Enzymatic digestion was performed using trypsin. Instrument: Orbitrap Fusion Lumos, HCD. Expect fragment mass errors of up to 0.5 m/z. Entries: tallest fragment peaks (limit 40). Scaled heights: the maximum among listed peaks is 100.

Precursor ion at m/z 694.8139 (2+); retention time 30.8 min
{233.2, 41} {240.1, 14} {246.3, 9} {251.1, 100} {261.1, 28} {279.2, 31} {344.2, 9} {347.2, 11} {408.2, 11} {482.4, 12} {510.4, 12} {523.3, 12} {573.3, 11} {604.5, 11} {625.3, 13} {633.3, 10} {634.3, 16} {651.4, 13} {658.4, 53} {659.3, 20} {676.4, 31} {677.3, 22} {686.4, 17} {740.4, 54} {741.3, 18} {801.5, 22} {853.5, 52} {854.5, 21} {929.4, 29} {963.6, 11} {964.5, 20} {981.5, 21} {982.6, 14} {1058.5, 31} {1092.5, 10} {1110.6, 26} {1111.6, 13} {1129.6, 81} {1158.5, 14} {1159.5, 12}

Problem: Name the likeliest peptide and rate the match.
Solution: DYEQIDDYTVK [firm]

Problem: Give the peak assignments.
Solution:
246.3 → y_2
251.1 → a_2
261.1 → b_2-H2O
279.2 → b_2
347.2 → y_3
408.2 → b_3
510.4 → y_4
625.3 → y_5
740.4 → y_6
741.3 → y_6+i
853.5 → y_7
854.5 → y_7+i
963.6 → y_8-H2O
964.5 → y_8-NH3
981.5 → y_8
982.6 → y_8+i
1092.5 → y_9-H2O
1110.6 → y_9
1111.6 → y_9+i